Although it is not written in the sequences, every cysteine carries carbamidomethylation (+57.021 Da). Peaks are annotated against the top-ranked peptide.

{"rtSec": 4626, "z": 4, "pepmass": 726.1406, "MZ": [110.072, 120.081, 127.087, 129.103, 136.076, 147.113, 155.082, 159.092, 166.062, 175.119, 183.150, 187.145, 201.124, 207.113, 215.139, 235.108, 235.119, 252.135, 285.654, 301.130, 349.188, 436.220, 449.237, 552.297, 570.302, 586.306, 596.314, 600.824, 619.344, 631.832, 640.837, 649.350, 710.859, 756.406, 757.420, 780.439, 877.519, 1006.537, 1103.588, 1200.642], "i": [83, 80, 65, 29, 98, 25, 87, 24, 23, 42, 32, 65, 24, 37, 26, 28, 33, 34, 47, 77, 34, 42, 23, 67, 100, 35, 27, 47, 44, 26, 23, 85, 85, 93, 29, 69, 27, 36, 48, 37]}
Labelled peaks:
| m/z | ion |
|---|---|
| 175.12 | y1 |
| 570.30 | y6 |
| 285.65 | y6²⁺ |
| 780.44 | y8 |
| 1006.54 | y10 |
| 1103.59 | y11 |
| 552.30 | y11²⁺ |
| 1200.64 | y12 |
| 600.82 | y12²⁺ |
| 649.35 | y13²⁺ |
| 449.24 | b4 |
| 756.41 | b7 |
| 640.84 | b13²⁺ |
| 596.31 | b12-H2O²⁺ |
| 631.83 | b13-H2O²⁺ |
| 127.09 | int. GP-CO |
| 155.08 | int. GP |
| 187.15 | int. IT-CO |
| 215.14 | int. IT |
| 252.14 | int. PGP |
| 349.19 | int. PGPP |
| 110.07 | imm(H) |
| 136.08 | imm(Y) |
Interpretation: YITAHGLPPTASALGPGPPPPEPLPGSGPR
Est. probability: 90%
Mods: none
Chemical formula: C133H205N35O38
Calculated mass: 2900.5185 Da
Matched intensity: 65%
Protein match: Vacuolar protein sorting-associated protein 72 homolog (VPS72, Q15906)
Location: 326-355
Species: Homo sapiens
Stretches of unproven order: Y1-A4, H5-L7, P8-A13, L14-G17, P21-E22, P23-L24, P25-P29

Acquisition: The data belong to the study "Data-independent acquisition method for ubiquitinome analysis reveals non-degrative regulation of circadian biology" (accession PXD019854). Sample origin: Homo sapiens. Sample details: strain: U2OS; material: cells; treatment: MG132 (proteasome inhibitor); dose: 10 µM; time: 4 h; medium: DMEM with 10% fetal bovine serum; extract: diGly (K-ε-GG) antibody enrichment; fraction: pool P2. Protein digestion was performed with trypsin. The spectra come from Q Exactive, and fragmentation was by HCD.